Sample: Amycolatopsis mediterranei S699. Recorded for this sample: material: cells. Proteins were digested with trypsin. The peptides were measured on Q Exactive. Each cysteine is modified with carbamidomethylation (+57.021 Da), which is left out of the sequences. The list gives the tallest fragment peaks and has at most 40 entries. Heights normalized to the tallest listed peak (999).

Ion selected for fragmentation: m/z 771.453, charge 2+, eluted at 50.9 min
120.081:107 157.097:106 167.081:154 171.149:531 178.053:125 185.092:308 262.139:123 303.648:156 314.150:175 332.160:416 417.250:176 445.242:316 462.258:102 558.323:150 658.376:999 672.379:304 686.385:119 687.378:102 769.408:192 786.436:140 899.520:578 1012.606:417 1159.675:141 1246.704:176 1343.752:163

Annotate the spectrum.
262.14: y2, 462.26: y4, 658.38: y6, 786.44: y7, 899.52: y8, 1012.61: y9, 1159.68: y10, 1246.70: y11, 1343.75: y12, 672.38: y12++, 769.41: y7-NH3, 171.15: a2, 157.10: internal PS-CO, 167.08: internal PS-H2O, 185.09: internal PS, 314.15: internal PSF-H2O, 332.16: internal PSF, 445.24: internal PSFL, 686.39: internal PSFLLQ, 120.08: imm F

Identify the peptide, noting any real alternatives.
VVPSFLLQPVTVDK (99%)